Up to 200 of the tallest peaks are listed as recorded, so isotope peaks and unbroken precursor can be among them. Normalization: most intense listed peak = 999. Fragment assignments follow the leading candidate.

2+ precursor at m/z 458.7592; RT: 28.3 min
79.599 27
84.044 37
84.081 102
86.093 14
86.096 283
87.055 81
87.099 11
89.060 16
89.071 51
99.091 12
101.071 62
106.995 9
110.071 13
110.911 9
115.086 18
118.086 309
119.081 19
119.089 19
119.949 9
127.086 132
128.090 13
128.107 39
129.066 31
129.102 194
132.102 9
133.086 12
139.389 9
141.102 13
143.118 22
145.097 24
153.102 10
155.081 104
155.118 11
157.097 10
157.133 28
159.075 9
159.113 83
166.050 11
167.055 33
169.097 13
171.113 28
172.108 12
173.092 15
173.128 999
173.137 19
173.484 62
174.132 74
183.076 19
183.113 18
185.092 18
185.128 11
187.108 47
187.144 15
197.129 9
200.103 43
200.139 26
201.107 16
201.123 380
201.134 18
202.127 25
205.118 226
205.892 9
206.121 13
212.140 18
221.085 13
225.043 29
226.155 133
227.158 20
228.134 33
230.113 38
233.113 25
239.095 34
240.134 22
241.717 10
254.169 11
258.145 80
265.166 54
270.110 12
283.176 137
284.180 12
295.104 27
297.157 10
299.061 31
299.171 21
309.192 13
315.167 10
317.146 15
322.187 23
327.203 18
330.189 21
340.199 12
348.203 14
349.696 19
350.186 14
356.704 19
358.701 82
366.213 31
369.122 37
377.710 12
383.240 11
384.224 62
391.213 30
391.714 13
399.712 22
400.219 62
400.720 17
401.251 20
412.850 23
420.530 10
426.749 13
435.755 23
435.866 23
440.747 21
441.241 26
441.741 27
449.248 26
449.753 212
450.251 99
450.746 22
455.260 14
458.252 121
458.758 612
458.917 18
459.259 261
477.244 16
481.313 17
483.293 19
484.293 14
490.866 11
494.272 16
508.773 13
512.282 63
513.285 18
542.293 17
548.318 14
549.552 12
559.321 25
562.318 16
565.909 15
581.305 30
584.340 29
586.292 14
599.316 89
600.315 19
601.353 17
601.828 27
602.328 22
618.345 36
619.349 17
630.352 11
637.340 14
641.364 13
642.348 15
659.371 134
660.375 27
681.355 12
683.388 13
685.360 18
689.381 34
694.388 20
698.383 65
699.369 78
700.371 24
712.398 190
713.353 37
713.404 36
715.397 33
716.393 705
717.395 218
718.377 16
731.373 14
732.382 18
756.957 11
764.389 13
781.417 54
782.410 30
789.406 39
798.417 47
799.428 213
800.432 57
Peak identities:
ion	m/z
y1 +V	118.086
y2 +S	205.118
y5 +KTQ	562.318
y6 +P	659.371
y6++	330.189
y7 +G	716.393
y7++	358.701
b2 +SL	201.123
b3 +G	258.145
b5 +PK	483.293
b6 +T	584.340
b7 +Q	712.398
b7++	356.704
b8 +S	799.428
b8++	400.219
y2-H2O	187.108
y3-H2O	315.167
y6-H2O	641.364
y6-NH3	642.348
y7-H2O	698.383
y7-NH3	699.369
y7-H2O++	349.696
y7-NH3++	350.186
b2-H2O	183.113
b3-H2O	240.134
b7-H2O	694.388
b8-H2O	781.417
b8-NH3	782.410
b8-H2O++	391.213
a2	173.128
p-H2O++	449.753
p++	458.758
GP-CO internal	127.086
LG-CO internal	143.118
GP internal	155.081
LG internal	171.113
PK internal	226.155
TQ internal	230.113
GPK internal	283.176
PKT-H2O internal	309.192
TQS internal	317.146
PKT internal	327.203
GPKT internal	384.224
PKTQ internal	455.260
PKTQS internal	542.293
Imm-Q-NH3	84.044
Imm-K-NH3	84.081
Imm-L/I	86.096
Imm-Q	101.071
Imm-L/I isotope	87.099
y1 isotope	119.089
GP-CO internal isotope	128.090
a2 isotope	174.132
b2 isotope	202.127
y2 isotope	206.121
PK internal isotope	227.158
GPK internal isotope	284.180
b8-H2O++ isotope	391.714
b8++ isotope	400.720
p-H2O++ isotope	450.251
p++ isotope	459.259
y6 isotope	660.375
y7-NH3 isotope	700.371
b7 isotope	713.404
y7 isotope	717.395
b8 isotope	800.432
Interpretation: SLGPKTQSV
Match confidence: confident
Modified residues: none; Monoisotopic mass: 915.5025 Da; Matched intensity: 71%; Backbone bonds with an ion: 7 of 8; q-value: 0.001; From protein: CD2-associated protein (CD2AP, Q9Y5K6); Location: 249-257

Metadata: Source species: Homo sapiens. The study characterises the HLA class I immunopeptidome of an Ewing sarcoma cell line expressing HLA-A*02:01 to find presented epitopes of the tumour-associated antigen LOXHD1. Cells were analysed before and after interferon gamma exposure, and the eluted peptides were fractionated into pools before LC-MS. Experimental condition: run type: fraction series; strain: SK-N-MC expressing HLA-A*02:01; material: cells; health: Ewing sarcoma; treatment: interferon gamma; dose: 100 IU/mL; time: 24 h; extract: HLA class I peptides (bb7.2 immunoprecipitation); fraction: 10. The spectra come from peptides that were not subjected to protease digestion. Which instrument and fragmentation? Orbitrap Fusion and HCD.